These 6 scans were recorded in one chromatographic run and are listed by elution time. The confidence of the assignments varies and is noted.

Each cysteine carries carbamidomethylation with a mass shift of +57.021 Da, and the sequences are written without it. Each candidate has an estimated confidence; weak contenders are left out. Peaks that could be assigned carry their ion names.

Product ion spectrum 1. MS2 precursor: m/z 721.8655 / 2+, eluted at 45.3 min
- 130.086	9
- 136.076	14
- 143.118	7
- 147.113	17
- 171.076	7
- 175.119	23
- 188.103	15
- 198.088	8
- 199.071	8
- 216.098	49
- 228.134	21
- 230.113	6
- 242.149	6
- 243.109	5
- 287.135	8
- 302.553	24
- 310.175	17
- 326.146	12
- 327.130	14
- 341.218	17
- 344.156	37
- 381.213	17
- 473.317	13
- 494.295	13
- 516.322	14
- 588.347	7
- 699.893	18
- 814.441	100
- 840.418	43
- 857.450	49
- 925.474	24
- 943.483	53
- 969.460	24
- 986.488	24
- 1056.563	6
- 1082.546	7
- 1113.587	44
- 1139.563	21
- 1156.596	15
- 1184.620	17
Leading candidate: unassigned

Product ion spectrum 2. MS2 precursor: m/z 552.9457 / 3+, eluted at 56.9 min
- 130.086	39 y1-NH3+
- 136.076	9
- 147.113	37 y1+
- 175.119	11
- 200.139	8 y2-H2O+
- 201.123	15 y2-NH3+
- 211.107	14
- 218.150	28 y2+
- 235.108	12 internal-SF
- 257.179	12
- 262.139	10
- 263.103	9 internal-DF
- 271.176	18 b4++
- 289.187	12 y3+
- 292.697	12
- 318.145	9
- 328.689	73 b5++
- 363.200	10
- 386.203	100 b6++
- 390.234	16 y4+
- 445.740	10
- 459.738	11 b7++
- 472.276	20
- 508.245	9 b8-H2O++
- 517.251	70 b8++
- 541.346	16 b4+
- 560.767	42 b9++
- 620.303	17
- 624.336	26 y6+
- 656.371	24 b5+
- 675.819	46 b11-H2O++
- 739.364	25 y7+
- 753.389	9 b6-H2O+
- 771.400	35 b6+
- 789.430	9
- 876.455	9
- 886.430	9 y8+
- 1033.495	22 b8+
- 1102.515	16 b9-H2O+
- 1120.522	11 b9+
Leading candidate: R(me)KLEDDFDSFTAAK [low]; RKLE(me)DDFDSFTAAK [very low]; RK(me)LEDDFDSFTAAK [very low]
The fragments leave the site open.

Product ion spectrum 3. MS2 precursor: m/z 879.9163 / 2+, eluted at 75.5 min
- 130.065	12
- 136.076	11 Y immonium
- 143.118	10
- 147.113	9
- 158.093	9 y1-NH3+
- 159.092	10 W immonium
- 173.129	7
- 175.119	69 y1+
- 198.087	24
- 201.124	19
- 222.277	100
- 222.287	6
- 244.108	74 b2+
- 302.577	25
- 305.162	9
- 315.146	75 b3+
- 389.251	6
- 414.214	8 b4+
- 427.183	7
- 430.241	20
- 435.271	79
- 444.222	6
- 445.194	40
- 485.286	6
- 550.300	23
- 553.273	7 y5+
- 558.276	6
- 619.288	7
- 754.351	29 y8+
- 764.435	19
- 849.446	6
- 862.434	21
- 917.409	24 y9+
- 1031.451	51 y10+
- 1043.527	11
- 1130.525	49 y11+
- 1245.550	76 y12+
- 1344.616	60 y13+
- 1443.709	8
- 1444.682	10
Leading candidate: GWAVVDVNYGGSTGYGR with an M+1 precursor [very high]

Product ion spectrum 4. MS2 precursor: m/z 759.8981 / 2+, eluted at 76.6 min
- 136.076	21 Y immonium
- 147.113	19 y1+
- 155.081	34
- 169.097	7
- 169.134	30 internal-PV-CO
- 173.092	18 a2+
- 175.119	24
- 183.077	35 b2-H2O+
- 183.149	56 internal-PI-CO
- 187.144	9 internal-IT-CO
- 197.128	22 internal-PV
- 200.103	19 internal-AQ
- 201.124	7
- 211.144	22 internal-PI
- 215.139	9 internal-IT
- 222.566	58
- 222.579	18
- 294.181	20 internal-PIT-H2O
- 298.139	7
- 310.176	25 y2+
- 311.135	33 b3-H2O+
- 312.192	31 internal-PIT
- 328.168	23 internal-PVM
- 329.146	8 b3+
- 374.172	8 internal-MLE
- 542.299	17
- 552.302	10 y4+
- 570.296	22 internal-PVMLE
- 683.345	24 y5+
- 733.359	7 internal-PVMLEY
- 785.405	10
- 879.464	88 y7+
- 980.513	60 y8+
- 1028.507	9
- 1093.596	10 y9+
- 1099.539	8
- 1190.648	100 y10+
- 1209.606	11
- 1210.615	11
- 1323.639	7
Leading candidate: EAQPITPVMLEYK [very high]

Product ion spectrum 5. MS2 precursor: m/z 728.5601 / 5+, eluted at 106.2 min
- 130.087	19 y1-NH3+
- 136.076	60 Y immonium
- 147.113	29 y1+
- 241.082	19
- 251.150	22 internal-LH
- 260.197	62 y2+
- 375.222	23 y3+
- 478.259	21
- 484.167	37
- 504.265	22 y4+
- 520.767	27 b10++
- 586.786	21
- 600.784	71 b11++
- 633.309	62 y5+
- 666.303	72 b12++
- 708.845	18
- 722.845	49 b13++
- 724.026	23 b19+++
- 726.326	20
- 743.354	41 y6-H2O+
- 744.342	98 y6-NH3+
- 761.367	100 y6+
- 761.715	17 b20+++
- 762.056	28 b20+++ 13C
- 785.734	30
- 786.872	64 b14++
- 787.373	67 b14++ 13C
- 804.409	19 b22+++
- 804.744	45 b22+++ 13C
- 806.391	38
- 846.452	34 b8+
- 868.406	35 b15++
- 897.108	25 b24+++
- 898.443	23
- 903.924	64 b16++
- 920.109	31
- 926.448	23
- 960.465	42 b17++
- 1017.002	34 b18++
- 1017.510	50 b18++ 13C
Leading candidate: DRFVLSAGHGCMLQYALLHLAGYDSVQEEDLK with an M+3 precursor [very high]

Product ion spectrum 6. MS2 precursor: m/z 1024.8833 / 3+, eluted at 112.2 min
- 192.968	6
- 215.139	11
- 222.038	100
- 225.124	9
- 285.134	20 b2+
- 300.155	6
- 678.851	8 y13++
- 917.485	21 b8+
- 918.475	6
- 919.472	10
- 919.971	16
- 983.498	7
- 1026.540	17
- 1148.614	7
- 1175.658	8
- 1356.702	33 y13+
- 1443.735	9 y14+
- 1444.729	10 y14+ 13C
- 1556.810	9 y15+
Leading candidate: FHSVVSFLPTVSTILSPEVIEKEAEAGGK with an M+1 precursor [low]

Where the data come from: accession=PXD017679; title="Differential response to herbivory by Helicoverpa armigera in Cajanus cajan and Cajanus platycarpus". The material is from Cajanus cajan. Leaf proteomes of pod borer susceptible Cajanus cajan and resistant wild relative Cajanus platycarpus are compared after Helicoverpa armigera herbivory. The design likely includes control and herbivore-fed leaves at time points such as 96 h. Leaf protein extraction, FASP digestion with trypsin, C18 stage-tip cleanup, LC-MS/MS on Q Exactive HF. Experimental condition: material: leaf. The peptides come from proteins digested with trypsin. Mass spectrometer: Q Exactive HF.